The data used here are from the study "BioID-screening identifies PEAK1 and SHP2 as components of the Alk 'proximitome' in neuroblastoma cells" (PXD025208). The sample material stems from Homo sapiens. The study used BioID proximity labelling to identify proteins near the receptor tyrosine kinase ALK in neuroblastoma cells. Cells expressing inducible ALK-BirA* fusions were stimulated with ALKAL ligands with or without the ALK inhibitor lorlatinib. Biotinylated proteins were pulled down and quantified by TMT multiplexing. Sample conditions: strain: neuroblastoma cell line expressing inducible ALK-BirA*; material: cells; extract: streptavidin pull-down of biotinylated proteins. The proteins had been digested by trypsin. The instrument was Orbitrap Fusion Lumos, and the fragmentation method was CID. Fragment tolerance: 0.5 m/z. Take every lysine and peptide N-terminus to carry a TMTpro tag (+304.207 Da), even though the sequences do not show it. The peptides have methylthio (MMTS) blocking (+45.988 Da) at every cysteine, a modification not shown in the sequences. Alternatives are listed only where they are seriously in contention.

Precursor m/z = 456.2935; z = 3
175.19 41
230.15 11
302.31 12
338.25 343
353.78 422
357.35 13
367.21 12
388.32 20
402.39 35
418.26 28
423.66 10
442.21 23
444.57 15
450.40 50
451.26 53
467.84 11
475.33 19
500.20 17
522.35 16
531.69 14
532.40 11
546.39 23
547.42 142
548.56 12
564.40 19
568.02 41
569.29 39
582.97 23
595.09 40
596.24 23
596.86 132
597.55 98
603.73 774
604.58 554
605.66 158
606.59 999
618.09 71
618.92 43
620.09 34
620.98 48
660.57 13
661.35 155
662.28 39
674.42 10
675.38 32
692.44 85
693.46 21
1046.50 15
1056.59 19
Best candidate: LGADKVR
Probability correct: 99%
PTMs: only the fixed ones
Chemical formula: C48[13C]14H109N13[15N]4O16
Intensity explained: 22%
Bond coverage: 5 of 6
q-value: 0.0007
Taxon: Escherichia coli
Observed mass: 1365.859 Da
Order taken from the database: G2-A3
Assignments:
y(1) +R: 175.19
y(3)^2 +KV: 353.78
b(1) +L: 418.26
b(3) +GA: 546.39
b(4) +D: 661.35
b(5)^2 +K: 547.42
b(6)^2 +V: 596.86
y(4)-H2O^2: 402.39
prec-H2O^3: 450.40
b(4)+i: 662.28